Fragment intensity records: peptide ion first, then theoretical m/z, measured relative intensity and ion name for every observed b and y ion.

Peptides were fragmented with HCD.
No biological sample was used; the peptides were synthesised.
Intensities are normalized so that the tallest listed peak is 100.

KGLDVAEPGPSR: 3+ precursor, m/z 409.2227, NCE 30
175.119	7	y1
180.106	4	y3++
208.616	2	y4++
257.143	47	y5++
262.151	3	y2
299.208	4	b3
359.204	21	y3
414.235	14	b4
416.225	45	y4
513.278	100	y5
584.340	29	b6
642.321	3	y6
713.383	11	b7

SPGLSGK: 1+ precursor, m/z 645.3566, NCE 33
147.113	17	y1
185.092	15	b2
204.134	21	y2
242.114	59	b3
291.166	100	y3
355.198	30	b4
404.250	25	y4
442.230	22	b5
461.272	28	y5
499.251	8	b6
558.325	34	y6

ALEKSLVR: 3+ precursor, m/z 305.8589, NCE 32
175.119	39	y1
185.128	4	b2
274.187	23	y2
301.703	3	y5++
387.271	19	y3
474.303	100	y4
602.398	32	y5
731.441	16	y6

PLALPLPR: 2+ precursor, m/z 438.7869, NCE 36
175.119	12	y1
211.144	75	b2
241.658	3	y4++
272.172	27	y2
282.181	70	b3
385.256	5	y3
395.265	6	b4
482.309	100	y4
595.393	24	y5
666.430	94	y6
779.514	37	y7

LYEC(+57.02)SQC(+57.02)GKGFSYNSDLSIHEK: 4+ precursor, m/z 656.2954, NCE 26
147.113	19	y1
207.111	6	y3++
276.155	13	y2
277.155	68	b2
307.169	6	y5++
363.711	6	y6++
406.197	10	b3
413.214	13	y3
421.224	6	y7++
464.740	13	y8++
521.762	13	y9++
526.298	16	y4
603.293	10	y10++
613.330	45	y5
614.621	10	y16+++
646.810	6	y11++
686.318	16	y18+++
709.297	13	b12++
726.414	32	y6
739.661	39	y19+++
748.854	16	y13++
782.676	81	y20+++
783.009	100	b20+++
790.829	6	b13++
812.902	6	y14++
837.030	35	y21+++
841.441	39	y7
921.428	23	y16++
928.473	42	y8
948.880	6	b16++
1028.973	13	y18++
1042.516	23	y9
1108.989	10	y19++
1292.612	6	y11

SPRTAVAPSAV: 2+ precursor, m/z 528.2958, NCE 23
118.086	5	y1
185.092	4	b2
189.123	14	y2
276.155	2	y3
342.195	3	b7++
373.208	70	y4
390.722	13	b8++
434.238	19	b9++
444.245	17	y5
469.756	40	b10++
513.278	2	b5
612.346	25	b6
683.383	100	b7
867.468	18	b9
938.505	14	b10

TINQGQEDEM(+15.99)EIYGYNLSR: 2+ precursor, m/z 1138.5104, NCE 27
175.119	11	y1
215.139	6	b2
262.151	23	y2
329.182	8	b3
375.235	17	y3
457.241	11	b4
489.278	51	y4
514.262	7	b5
642.321	9	b6
652.341	16	y5
709.363	85	y6
771.363	8	b7
872.426	100	y7
886.390	6	b8
910.394	6	y15++
974.423	25	y16++
985.510	21	y8
1015.433	5	b9
1031.445	68	y17++
1114.553	16	y9
1162.468	5	b10
1261.588	12	y10
1291.511	10	b11
1390.631	8	y11
1404.595	13	b12
1505.658	12	y12
1567.658	4	b13
1634.700	6	y13
1762.759	2	y14
1819.780	5	y15

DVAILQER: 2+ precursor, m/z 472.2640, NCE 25
175.119	4	y1
215.103	78	b2
273.156	4	y4++
286.140	67	b3
304.162	6	y2
329.698	3	y5++
365.216	6	y6++
399.224	13	b4
432.220	25	y3
512.308	1	b5
545.304	84	y4
658.388	39	y5
729.425	100	y6

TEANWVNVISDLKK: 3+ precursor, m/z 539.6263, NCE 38
147.113	21	y1
231.098	82	b2
275.208	38	y2
295.679	2	y5++
302.135	21	b3
352.221	2	y6++
388.292	41	y3
401.755	1	y7++
416.178	23	b4
458.777	2	y8++
503.319	16	y4
508.311	5	y9++
590.351	100	y5
601.351	2	y10++
602.257	40	b5
701.325	7	b6
703.435	89	y6
802.503	28	y7
815.368	6	b7
916.546	72	y8
1015.615	26	y9
1201.694	6	y10

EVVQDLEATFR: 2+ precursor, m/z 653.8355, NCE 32
175.119	8	y1
229.118	48	b2
312.161	1	y5++
322.187	6	y2
328.187	6	b3
423.235	10	y3
456.245	2	b4
490.246	3	y8++
494.272	32	y4
539.780	2	y9++
571.272	2	b5
623.315	38	y5
736.399	49	y6
851.426	100	y7
979.484	84	y8
1078.553	55	y9

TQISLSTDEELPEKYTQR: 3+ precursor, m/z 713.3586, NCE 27
175.119	4	y1
230.114	62	b2
343.198	9	b3
404.225	3	y3
430.230	3	b4
461.243	5	y7++
517.785	3	y8++
567.289	5	y4
582.306	1	y9++
646.828	4	y10++
695.383	3	y5
704.341	6	y11++
754.865	11	y12++
798.381	34	y13++
854.923	16	y14++
898.439	77	y15++
921.479	28	y7
954.981	100	y16++
1034.563	4	y8
1163.605	2	y9
1292.648	3	y10
1407.675	3	y11
1595.755	1	y13

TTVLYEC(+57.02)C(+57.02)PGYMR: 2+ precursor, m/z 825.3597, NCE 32
175.119	48	y1
203.103	27	b2
302.171	28	b3
306.159	16	y2
415.255	11	b4
469.223	8	y3
526.244	9	y4
623.297	83	y5
783.328	24	y6
943.358	44	y7
1072.401	66	y8
1235.464	100	y9
1348.548	54	y10
1447.617	12	y11

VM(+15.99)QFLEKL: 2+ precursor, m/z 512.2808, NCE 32
132.102	23	y1
247.111	87	b2
260.197	100	y2
375.170	49	b3
389.239	48	y3
462.747	27	y7++
502.324	44	y4
522.238	30	b4
635.322	10	b5
649.392	56	y5
764.365	8	b6
777.451	85	y6
924.486	61	y7

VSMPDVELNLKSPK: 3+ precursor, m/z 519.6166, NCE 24
187.108	10	b2
244.166	2	y2
331.198	3	y3
514.311	3	y9++
571.824	3	y10++
620.351	100	y11++
685.871	32	y12++
729.387	33	y13++
799.504	1	y7
928.546	2	y8
1027.615	1	y9
1239.694	1	y11